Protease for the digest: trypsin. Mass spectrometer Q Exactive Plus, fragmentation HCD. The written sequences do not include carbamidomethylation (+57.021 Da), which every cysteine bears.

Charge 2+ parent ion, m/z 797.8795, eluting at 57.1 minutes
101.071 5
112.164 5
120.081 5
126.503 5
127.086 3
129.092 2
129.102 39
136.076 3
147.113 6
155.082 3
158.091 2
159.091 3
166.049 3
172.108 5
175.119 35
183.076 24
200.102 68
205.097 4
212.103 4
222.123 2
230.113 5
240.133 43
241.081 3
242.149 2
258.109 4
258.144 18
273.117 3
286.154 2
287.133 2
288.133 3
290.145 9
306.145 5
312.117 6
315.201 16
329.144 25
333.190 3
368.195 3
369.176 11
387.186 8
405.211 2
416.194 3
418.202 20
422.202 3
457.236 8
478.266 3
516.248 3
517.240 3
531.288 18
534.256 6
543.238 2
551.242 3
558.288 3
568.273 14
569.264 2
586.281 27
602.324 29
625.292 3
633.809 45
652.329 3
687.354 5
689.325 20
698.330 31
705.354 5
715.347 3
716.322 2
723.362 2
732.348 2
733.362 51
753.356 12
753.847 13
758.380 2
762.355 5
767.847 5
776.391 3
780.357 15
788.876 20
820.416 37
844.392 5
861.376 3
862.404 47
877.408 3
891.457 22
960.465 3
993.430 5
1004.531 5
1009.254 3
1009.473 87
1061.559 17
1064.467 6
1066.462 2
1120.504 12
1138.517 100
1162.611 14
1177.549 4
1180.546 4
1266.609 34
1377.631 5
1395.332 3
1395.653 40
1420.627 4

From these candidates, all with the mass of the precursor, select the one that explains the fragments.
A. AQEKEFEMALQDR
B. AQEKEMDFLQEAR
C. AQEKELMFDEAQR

A fits best. Matched b and y ions per candidate: 20 for A, 13 for B and 13 for C.

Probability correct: 0.99
What each peak is: 1138.517 y(9); 1009.473 y(8); 200.102 b(2); 633.809 y(10)++; 240.133 int. EK-H2O; 1395.653 y(11); 175.119 y(1); 1266.609 y(10); 698.330 y(11)++; 602.324 y(5); 586.281 b(5); 329.144 b(3); 183.076 b(2)-NH3; 788.876 prec-H2O++; 418.202 y(3); 689.325 y(11)-H2O++; 258.144 int. EK; 531.288 y(4); 568.273 b(5)-H2O; 753.847 y(12)-NH3++; 1120.504 y(9)-H2O; 753.356 y(12)-H2O++; 369.176 int. EKE-H2O; 290.145 y(2); 457.236 b(4); 387.186 int. EKE; 312.117 b(3)-NH3; 1064.467 b(9); 534.256 int. EKEF; 1377.631 y(11)-H2O; 230.113 int. QE-CO; 101.071 immonium Q; 993.430 b(8); 762.355 y(12)++; 120.081 immonium F; 172.108 a(2); 1177.549 b(10); 1420.627 b(12); 258.109 int. QE; 625.292 y(10)-NH3++; 558.288 a(5); 273.117 y(2)-NH3; 405.211 int. KEF; 716.322 b(6)-NH3; 158.091 y(1)-NH3; 242.149 int. LQ
Probably co-isolated: FGTQTGLAPGSTYPAK [z=2] - 147.113 y(1); 205.097 b(2); 306.145 b(3); 315.201 y(3); 478.266 y(4); 705.354 b(7); 723.362 y(7); 776.391 b(8); 820.416 y(8); 891.457 y(9); 1004.531 y(10); 1061.559 y(11); 1162.611 y(12)